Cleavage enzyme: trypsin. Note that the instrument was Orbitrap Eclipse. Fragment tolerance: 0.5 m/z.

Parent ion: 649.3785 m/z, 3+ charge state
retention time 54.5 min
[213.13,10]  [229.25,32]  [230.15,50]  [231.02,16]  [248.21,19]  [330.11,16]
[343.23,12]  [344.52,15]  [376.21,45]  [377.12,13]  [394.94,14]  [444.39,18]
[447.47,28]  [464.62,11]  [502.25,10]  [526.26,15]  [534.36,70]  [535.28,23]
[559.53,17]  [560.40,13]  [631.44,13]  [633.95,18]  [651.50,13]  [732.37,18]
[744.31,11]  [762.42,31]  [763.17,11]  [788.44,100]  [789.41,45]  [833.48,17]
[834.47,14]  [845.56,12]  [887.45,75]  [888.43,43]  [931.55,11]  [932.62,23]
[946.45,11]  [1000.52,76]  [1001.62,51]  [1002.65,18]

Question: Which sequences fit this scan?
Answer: [TMT6plex]-ITDNDVLIAIDSAK[TMT6plex]
Confidence in the match: almost certain, 99%
Could also be: n/a

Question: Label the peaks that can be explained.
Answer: 343.23: b1+, 376.21: y1+, 377.12: y1+ 13C, 444.39: b2+, 534.36: y3+, 535.28: y3+ 13C, 631.44: y4-H2O+, 762.42: y5+, 788.44: b5+, 789.41: b5+ 13C, 833.48: y6+, 887.45: b6+, 888.43: b6+ 13C, 946.45: y7+, 1000.52: b7+, 1001.62: b7+ 13C